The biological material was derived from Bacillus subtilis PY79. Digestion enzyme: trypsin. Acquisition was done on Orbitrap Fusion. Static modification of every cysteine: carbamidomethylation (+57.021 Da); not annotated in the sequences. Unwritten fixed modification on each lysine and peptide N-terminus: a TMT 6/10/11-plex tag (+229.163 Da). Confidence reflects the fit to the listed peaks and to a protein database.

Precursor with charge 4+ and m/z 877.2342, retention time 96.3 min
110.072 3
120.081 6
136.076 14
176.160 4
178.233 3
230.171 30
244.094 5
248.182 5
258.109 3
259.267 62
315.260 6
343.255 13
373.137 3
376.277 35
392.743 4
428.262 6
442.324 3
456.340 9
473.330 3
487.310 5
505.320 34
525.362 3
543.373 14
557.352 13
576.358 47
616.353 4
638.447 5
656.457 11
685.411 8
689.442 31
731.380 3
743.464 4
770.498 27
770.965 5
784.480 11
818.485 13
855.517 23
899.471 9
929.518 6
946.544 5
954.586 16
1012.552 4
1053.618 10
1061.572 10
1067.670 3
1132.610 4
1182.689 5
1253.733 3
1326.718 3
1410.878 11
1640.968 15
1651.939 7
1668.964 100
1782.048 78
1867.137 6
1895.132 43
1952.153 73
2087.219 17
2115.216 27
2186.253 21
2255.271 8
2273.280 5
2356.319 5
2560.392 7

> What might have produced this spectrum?
IISINPAN[+0.9840]KEEIIGYASTADQELAEK (95%)

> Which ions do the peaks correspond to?
b(11) 1668.964
b(12) 1782.048
b(14) 1952.153
y(3) 576.358
b(13) 1895.132
y(1) 376.277
y(2) 505.320
y(4) 689.442
tag ion 230.171
b(15) 2115.216
b(5) 770.498
b(16) 2186.253
a(15) 2087.219
a(11) 1640.968
imm(Y) 136.076
b(3) 543.373
b(1) 343.255
y(5) 818.485
b(4) 656.457
b(9) 1410.878
b(8) 1053.618
y(7) 1061.572
b(2) 456.340
int PAN[+0.9840]KEE 899.471
b(17)-H2O 2255.271
b(11)-NH3 1651.939
b(20) 2560.392
a(1) 315.260
a(13) 1867.137
y(6)-NH3 929.518
b(17) 2273.280
b(18)-H2O 2356.319
int DQ 244.094
y(2)-H2O 487.310
y(6) 946.544
b(4)-H2O 638.447
y(8) 1132.610
int KEE 616.353
int QE 258.109
int DQE 373.137
int N[+0.9840]KEE 731.380
b(3)-H2O 525.362